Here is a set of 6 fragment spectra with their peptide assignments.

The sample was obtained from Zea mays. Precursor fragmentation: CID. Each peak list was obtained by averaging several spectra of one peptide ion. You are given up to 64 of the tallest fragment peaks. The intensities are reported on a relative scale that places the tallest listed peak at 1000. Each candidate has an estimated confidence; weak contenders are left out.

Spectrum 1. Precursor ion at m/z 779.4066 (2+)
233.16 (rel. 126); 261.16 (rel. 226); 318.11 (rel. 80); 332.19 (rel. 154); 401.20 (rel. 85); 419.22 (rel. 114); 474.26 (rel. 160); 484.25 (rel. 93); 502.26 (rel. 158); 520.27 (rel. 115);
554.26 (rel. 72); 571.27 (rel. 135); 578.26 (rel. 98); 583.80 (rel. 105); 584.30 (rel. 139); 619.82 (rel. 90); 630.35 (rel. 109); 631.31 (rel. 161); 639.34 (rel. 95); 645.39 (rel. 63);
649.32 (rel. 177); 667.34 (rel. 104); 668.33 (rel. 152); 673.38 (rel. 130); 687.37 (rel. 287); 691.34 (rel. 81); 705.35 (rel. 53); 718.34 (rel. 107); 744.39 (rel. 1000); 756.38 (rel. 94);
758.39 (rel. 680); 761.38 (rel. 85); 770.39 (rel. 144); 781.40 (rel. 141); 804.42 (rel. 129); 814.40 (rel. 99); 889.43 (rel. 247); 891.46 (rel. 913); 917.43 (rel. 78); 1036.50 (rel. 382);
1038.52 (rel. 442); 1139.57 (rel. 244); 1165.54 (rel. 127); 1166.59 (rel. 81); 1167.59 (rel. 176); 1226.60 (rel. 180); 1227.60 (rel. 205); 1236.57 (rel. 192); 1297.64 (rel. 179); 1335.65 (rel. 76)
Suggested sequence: FLASTFFGGGVAEVR
Match probability: 99%
Peak assignments:
233.16 (rel. 126) "a2"; 261.16 (rel. 226) "b2"; 318.11 (rel. 80) "unassigned"; 332.19 (rel. 154) "b3"; 401.20 (rel. 85) "unassigned"; 419.22 (rel. 114) "b4"; 474.26 (rel. 160) "y4"; 484.25 (rel. 93) "unassigned"; 502.26 (rel. 158) "b5-H2O"; 520.27 (rel. 115) "b5";
554.26 (rel. 72) "unassigned"; 571.27 (rel. 135) "unassigned"; 578.26 (rel. 98) "unassigned"; 583.80 (rel. 105) "unassigned"; 584.30 (rel. 139) "unassigned"; 619.82 (rel. 90) "unassigned"; 630.35 (rel. 109) "y6"; 631.31 (rel. 161) "unassigned"; 639.34 (rel. 95) "a6"; 645.39 (rel. 63) "unassigned";
649.32 (rel. 177) "y13²⁺"; 667.34 (rel. 104) "b6"; 668.33 (rel. 152) "unassigned"; 673.38 (rel. 130) "unassigned"; 687.37 (rel. 287) "y7"; 691.34 (rel. 81) "unassigned"; 705.35 (rel. 53) "unassigned"; 718.34 (rel. 107) "unassigned"; 744.39 (rel. 1000) "y8"; 756.38 (rel. 94) "unassigned";
758.39 (rel. 680) "unassigned"; 761.38 (rel. 85) "unassigned"; 770.39 (rel. 144) "prec-H2O²⁺"; 781.40 (rel. 141) "unassigned"; 804.42 (rel. 129) "unassigned"; 814.40 (rel. 99) "b7"; 889.43 (rel. 247) "unassigned"; 891.46 (rel. 913) "y9"; 917.43 (rel. 78) "unassigned"; 1036.50 (rel. 382) "unassigned";
1038.52 (rel. 442) "y10"; 1139.57 (rel. 244) "y11"; 1165.54 (rel. 127) "unassigned"; 1166.59 (rel. 81) "unassigned"; 1167.59 (rel. 176) "unassigned"; 1226.60 (rel. 180) "y12"; 1227.60 (rel. 205) "y12 iso1"; 1236.57 (rel. 192) "unassigned"; 1297.64 (rel. 179) "y13"; 1335.65 (rel. 76) "unassigned"

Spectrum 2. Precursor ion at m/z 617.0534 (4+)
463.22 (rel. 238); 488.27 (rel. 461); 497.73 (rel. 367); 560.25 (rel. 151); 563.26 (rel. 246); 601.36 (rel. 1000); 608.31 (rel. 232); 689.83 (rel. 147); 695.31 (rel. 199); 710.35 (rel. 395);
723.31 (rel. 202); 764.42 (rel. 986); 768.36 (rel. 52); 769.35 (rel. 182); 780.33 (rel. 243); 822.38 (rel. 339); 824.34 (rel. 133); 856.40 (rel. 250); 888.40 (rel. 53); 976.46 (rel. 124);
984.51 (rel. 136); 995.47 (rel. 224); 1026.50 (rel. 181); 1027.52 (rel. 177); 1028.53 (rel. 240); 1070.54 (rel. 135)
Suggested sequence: GLHHDYVTAMLQDGYYLEALR
Match probability: 90%
Peak assignments:
463.22 (rel. 238) "unassigned"; 488.27 (rel. 461) "y4"; 497.73 (rel. 367) "b9²⁺"; 560.25 (rel. 151) "b5"; 563.26 (rel. 246) "b10²⁺"; 601.36 (rel. 1000) "y5"; 608.31 (rel. 232) "unassigned"; 689.83 (rel. 147) "unassigned"; 695.31 (rel. 199) "a6"; 710.35 (rel. 395) "unassigned";
723.31 (rel. 202) "b6"; 764.42 (rel. 986) "y6"; 768.36 (rel. 52) "unassigned"; 769.35 (rel. 182) "unassigned"; 780.33 (rel. 243) "unassigned"; 822.38 (rel. 339) "b7"; 824.34 (rel. 133) "unassigned"; 856.40 (rel. 250) "unassigned"; 888.40 (rel. 53) "unassigned"; 976.46 (rel. 124) "b9-H2O";
984.51 (rel. 136) "y8"; 995.47 (rel. 224) "unassigned"; 1026.50 (rel. 181) "unassigned"; 1027.52 (rel. 177) "unassigned"; 1028.53 (rel. 240) "unassigned"; 1070.54 (rel. 135) "unassigned"

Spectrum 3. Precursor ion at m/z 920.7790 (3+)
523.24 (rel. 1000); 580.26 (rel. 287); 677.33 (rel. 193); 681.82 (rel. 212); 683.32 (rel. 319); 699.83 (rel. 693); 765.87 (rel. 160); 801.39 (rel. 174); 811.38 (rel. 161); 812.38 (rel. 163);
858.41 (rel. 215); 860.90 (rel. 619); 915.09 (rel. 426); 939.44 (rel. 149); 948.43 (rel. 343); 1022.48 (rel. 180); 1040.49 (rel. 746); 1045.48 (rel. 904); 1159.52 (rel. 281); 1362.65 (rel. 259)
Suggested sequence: EGTPNALQQTPPGAPAANPPQGGDFEAK
Match probability: 90%
Peak assignments:
523.24 (rel. 1000) "y10²⁺"; 580.26 (rel. 287) "y11²⁺"; 677.33 (rel. 193) "unassigned"; 681.82 (rel. 212) "unassigned"; 683.32 (rel. 319) "b7"; 699.83 (rel. 693) "y14²⁺"; 765.87 (rel. 160) "unassigned"; 801.39 (rel. 174) "unassigned"; 811.38 (rel. 161) "b8"; 812.38 (rel. 163) "y17²⁺";
858.41 (rel. 215) "unassigned"; 860.90 (rel. 619) "y18²⁺"; 915.09 (rel. 426) "prec-NH3³⁺"; 939.44 (rel. 149) "b9"; 948.43 (rel. 343) "y9"; 1022.48 (rel. 180) "b10-H2O"; 1040.49 (rel. 746) "b10"; 1045.48 (rel. 904) "y10"; 1159.52 (rel. 281) "y11"; 1362.65 (rel. 259) "b14"

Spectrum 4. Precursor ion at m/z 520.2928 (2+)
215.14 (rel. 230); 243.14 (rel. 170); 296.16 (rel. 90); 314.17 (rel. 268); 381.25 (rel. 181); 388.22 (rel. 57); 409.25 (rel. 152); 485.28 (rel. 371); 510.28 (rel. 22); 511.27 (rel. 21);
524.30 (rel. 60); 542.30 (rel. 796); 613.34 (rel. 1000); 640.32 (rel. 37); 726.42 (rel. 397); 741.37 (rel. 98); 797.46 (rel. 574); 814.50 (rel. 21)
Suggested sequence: ELALAGPPGSK
Match probability: 99%
Peak assignments:
215.14 (rel. 230) "a2"; 243.14 (rel. 170) "b2"; 296.16 (rel. 90) "b3-H2O"; 314.17 (rel. 268) "b3"; 381.25 (rel. 181) "unassigned"; 388.22 (rel. 57) "y4"; 409.25 (rel. 152) "b4-H2O"; 485.28 (rel. 371) "y5"; 510.28 (rel. 22) "unassigned"; 511.27 (rel. 21) "unassigned";
524.30 (rel. 60) "unassigned"; 542.30 (rel. 796) "y6"; 613.34 (rel. 1000) "y7"; 640.32 (rel. 37) "unassigned"; 726.42 (rel. 397) "y8"; 741.37 (rel. 98) "unassigned"; 797.46 (rel. 574) "y9"; 814.50 (rel. 21) "unassigned"

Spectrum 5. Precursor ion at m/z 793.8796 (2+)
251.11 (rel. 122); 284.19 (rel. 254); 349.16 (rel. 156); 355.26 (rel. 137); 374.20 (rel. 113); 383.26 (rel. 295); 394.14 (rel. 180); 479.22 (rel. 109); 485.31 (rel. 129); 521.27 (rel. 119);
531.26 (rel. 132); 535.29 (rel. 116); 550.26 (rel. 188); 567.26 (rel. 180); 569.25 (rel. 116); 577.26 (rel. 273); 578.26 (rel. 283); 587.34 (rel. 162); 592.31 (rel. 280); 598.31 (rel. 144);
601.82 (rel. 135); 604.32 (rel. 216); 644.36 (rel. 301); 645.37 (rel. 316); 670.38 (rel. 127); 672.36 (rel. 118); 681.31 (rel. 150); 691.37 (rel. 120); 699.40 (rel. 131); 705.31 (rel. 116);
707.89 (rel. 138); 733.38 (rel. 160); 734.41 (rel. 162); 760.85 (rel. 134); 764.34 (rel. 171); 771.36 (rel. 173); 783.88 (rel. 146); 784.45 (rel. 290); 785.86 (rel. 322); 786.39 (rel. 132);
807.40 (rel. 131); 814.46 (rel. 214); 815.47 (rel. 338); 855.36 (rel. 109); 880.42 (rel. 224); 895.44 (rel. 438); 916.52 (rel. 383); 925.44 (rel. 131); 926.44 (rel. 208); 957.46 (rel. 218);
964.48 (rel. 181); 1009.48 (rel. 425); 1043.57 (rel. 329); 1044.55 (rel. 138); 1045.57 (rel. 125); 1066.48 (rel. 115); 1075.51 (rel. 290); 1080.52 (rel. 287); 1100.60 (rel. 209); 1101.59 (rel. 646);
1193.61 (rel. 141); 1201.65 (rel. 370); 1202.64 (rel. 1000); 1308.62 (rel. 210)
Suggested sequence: FMDLANYQAALN[Deamidated]SK
Match probability: 98%
Peak assignments:
251.11 (rel. 122) "a2"; 284.19 (rel. 254) "unassigned"; 349.16 (rel. 156) "y3"; 355.26 (rel. 137) "unassigned"; 374.20 (rel. 113) "unassigned"; 383.26 (rel. 295) "unassigned"; 394.14 (rel. 180) "b3"; 479.22 (rel. 109) "unassigned"; 485.31 (rel. 129) "unassigned"; 521.27 (rel. 119) "unassigned";
531.26 (rel. 132) "unassigned"; 535.29 (rel. 116) "unassigned"; 550.26 (rel. 188) "a5"; 567.26 (rel. 180) "unassigned"; 569.25 (rel. 116) "unassigned"; 577.26 (rel. 273) "unassigned"; 578.26 (rel. 283) "b5"; 587.34 (rel. 162) "unassigned"; 592.31 (rel. 280) "unassigned"; 598.31 (rel. 144) "unassigned";
601.82 (rel. 135) "unassigned"; 604.32 (rel. 216) "y6"; 644.36 (rel. 301) "unassigned"; 645.37 (rel. 316) "unassigned"; 670.38 (rel. 127) "unassigned"; 672.36 (rel. 118) "unassigned"; 681.31 (rel. 150) "unassigned"; 691.37 (rel. 120) "unassigned"; 699.40 (rel. 131) "unassigned"; 705.31 (rel. 116) "unassigned";
707.89 (rel. 138) "unassigned"; 733.38 (rel. 160) "unassigned"; 734.41 (rel. 162) "unassigned"; 760.85 (rel. 134) "unassigned"; 764.34 (rel. 171) "unassigned"; 771.36 (rel. 173) "unassigned"; 783.88 (rel. 146) "unassigned"; 784.45 (rel. 290) "unassigned"; 785.86 (rel. 322) "unassigned"; 786.39 (rel. 132) "unassigned";
807.40 (rel. 131) "unassigned"; 814.46 (rel. 214) "unassigned"; 815.47 (rel. 338) "unassigned"; 855.36 (rel. 109) "b7"; 880.42 (rel. 224) "unassigned"; 895.44 (rel. 438) "y8"; 916.52 (rel. 383) "unassigned"; 925.44 (rel. 131) "unassigned"; 926.44 (rel. 208) "unassigned"; 957.46 (rel. 218) "unassigned";
964.48 (rel. 181) "unassigned"; 1009.48 (rel. 425) "y9"; 1043.57 (rel. 329) "unassigned"; 1044.55 (rel. 138) "unassigned"; 1045.57 (rel. 125) "unassigned"; 1066.48 (rel. 115) "unassigned"; 1075.51 (rel. 290) "unassigned"; 1080.52 (rel. 287) "y10"; 1100.60 (rel. 209) "unassigned"; 1101.59 (rel. 646) "unassigned";
1193.61 (rel. 141) "y11"; 1201.65 (rel. 370) "unassigned"; 1202.64 (rel. 1000) "unassigned"; 1308.62 (rel. 210) "y12"

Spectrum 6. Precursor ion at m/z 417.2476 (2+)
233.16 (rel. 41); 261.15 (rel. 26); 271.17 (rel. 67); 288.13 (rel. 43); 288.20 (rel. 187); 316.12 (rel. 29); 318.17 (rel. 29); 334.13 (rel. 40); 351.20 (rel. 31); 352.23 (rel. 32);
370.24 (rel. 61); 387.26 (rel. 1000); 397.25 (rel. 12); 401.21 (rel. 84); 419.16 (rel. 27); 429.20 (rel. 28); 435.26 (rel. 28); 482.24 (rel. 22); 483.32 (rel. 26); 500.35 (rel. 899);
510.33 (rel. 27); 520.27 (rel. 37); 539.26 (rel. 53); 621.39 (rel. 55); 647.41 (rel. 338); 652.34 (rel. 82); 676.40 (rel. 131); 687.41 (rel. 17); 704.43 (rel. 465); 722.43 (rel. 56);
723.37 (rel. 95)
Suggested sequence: EGFIVLR
Match probability: 99%
Peak assignments:
233.16 (rel. 41) "FI-CO internal"; 261.15 (rel. 26) "FI internal"; 271.17 (rel. 67) "y2-NH3"; 288.13 (rel. 43) "unassigned"; 288.20 (rel. 187) "y2"; 316.12 (rel. 29) "b3-H2O"; 318.17 (rel. 29) "GFI internal"; 334.13 (rel. 40) "b3"; 351.20 (rel. 31) "unassigned"; 352.23 (rel. 32) "unassigned";
370.24 (rel. 61) "y3-NH3"; 387.26 (rel. 1000) "y3"; 397.25 (rel. 12) "unassigned"; 401.21 (rel. 84) "unassigned"; 419.16 (rel. 27) "unassigned"; 429.20 (rel. 28) "b4-H2O"; 435.26 (rel. 28) "unassigned"; 482.24 (rel. 22) "unassigned"; 483.32 (rel. 26) "y4-NH3"; 500.35 (rel. 899) "y4";
510.33 (rel. 27) "unassigned"; 520.27 (rel. 37) "unassigned"; 539.26 (rel. 53) "unassigned"; 621.39 (rel. 55) "unassigned"; 647.41 (rel. 338) "y5"; 652.34 (rel. 82) "unassigned"; 676.40 (rel. 131) "unassigned"; 687.41 (rel. 17) "y6-NH3"; 704.43 (rel. 465) "y6"; 722.43 (rel. 56) "unassigned";
723.37 (rel. 95) "unassigned"